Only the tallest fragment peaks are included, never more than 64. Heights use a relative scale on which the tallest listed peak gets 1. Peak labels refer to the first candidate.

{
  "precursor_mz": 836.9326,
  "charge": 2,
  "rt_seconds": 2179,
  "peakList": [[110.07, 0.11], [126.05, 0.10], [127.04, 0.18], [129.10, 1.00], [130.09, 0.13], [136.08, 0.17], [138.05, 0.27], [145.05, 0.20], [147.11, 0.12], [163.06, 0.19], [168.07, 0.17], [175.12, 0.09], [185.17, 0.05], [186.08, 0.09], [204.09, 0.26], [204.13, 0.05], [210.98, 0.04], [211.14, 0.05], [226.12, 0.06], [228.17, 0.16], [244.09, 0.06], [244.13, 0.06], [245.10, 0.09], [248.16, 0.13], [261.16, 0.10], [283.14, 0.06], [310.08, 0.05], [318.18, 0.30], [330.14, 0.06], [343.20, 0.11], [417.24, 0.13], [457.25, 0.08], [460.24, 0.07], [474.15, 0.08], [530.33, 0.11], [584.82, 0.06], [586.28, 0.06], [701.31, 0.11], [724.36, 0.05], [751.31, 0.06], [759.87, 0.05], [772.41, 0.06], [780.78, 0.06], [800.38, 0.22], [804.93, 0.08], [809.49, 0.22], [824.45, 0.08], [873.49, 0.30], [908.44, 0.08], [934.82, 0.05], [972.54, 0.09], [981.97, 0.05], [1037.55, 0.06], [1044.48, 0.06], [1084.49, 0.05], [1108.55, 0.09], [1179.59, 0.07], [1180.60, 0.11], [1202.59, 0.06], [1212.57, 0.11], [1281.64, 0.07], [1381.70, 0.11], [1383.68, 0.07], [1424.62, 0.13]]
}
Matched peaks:
  147.11 y1 +K
  261.16 y2 +N
  318.18 y3 +G
  417.24 y4 +V
  530.33 y5 +L
  873.49 y8 +PM(ox)V
  972.54 y9 +V
  1202.59 y11 +DD
  228.17 b2 +VK
  343.20 b3 +D
  586.28 b5 +QD
  701.31 b6 +D
  800.38 b7 +V
  1044.48 b9 +PM(ox)
  129.10 y1-H2O
  130.09 y1-NH3
  244.13 y2-NH3
  809.49 y8-CH4SO
  1381.70 y13-CH4SO
  211.14 b2-NH3
  804.93 prec-CH4SO^2+
  457.25 int PM(ox)VL
  474.15 int DQDD
Proposed sequence: VKDQDDVPM(ox)VLVGNK
Confidence: 98%
Formula: C71H121N19O25S | Calculated monoisotopic mass: 1671.8502 Da | Mass error: +0.3 ppm | Bonds covered: 12 of 14 | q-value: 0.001 | Neutral mass: 1671.851 Da | Order taken from the database: V1-K2, P8-M9

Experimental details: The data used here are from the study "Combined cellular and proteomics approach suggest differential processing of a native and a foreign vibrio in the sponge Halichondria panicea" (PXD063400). Enzymatic digestion was performed using trypsin. Data were collected with HCD fragmentation on Q Exactive Plus.